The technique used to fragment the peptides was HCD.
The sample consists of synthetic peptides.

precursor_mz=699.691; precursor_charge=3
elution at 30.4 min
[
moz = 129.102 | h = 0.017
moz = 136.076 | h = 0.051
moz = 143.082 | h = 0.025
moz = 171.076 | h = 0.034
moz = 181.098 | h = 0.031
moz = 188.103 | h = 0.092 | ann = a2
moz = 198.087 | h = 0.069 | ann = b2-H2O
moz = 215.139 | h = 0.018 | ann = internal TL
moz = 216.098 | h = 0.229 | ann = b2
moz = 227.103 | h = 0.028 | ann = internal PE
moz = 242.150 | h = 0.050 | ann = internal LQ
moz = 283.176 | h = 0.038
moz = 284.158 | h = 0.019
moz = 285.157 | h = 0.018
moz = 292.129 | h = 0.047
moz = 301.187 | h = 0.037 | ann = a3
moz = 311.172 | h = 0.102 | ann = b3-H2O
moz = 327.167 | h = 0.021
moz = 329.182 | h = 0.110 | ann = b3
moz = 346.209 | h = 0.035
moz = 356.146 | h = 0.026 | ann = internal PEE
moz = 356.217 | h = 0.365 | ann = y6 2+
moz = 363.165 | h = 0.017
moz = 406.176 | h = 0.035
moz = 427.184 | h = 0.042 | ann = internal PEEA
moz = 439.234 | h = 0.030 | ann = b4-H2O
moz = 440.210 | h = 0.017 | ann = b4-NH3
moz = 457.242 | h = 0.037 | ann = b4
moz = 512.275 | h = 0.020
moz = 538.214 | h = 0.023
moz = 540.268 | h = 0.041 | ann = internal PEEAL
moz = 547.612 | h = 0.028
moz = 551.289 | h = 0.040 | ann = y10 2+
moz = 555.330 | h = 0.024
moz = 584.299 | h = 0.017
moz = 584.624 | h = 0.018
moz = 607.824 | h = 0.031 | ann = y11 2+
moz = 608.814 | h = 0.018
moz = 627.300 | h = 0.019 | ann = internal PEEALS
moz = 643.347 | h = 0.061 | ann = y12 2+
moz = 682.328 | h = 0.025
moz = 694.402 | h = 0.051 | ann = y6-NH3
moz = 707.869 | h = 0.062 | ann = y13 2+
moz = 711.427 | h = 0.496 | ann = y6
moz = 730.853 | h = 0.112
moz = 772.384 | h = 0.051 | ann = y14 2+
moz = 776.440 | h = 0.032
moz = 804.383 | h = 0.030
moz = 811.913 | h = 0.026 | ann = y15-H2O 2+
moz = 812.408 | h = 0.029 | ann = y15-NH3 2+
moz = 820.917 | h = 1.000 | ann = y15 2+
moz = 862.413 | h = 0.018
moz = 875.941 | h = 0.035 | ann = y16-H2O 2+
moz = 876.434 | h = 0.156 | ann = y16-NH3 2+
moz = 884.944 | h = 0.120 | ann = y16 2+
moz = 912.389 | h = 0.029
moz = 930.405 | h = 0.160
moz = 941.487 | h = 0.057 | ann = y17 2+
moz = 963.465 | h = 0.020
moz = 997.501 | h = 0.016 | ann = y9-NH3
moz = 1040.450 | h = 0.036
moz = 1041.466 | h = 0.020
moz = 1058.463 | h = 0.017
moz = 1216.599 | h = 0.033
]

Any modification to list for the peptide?
Negative.

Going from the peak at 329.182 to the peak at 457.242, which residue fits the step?
The two peaks differ by 128.060; this matches glutamine (Q), residue mass 128.059.

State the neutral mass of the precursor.
Taking the proton mass 1.00728 off the m/z and then multiplying by 3 gives 2096.051 Da.

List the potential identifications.
NTLQPEEALSTSDPRVSPR (confident)

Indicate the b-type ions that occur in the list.
b2, b3 and b4.

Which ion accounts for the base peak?
The ion y15 2+ accounts for m/z 820.917: the last 15 residues (PEEALSTSDPRVSPR), charge 2+.

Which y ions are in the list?
y6, y10, y11, y12, y13, y14, y15, y16 and y17.